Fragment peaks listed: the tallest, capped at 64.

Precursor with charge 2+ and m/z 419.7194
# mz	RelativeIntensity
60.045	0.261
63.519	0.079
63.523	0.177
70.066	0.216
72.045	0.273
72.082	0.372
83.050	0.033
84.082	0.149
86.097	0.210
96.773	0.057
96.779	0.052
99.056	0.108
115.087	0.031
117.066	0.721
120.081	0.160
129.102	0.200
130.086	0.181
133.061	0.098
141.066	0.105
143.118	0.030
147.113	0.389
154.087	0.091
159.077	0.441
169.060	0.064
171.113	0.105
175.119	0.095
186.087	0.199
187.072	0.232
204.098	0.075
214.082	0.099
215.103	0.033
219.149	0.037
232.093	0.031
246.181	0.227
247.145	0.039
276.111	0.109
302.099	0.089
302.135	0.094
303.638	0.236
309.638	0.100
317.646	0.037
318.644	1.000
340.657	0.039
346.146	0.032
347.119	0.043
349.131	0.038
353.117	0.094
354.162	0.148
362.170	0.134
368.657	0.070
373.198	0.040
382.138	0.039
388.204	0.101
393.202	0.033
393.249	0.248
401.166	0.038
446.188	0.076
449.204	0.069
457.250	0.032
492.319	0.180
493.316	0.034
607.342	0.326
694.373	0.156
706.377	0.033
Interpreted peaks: 117.066 (a1); 147.113 (y1); 72.082 (immonium V); 607.342 (y5); 60.045 (immonium S); 393.249 (y3); 246.181 (y2); 129.102 (y1-H2O); 130.086 (y1-NH3); 492.319 (y4); 120.081 (immonium F); 694.373 (y6); 84.082 (immonium K-NH3); 362.170 (DVF internal); 214.082 (b2-H2O); 302.135 (SDV internal); 446.188 (b4); 204.098 (a2); 449.204 (SDVF internal); 347.119 (b3); 232.093 (b2)
Match: [Carbamidomethyl]-SSDVFVK, 85%
Mods: carbamidomethylation on the N-terminus
Calculated mass: 837.4232 Da
Precursor mass error: +1.2 ppm
Backbone bonds with an ion: 6 of 6
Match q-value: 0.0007
Order not fixed by the main ion series: none

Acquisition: The enzyme used for digestion was trypsin. Note that the data were acquired on Q Exactive with HCD fragmentation.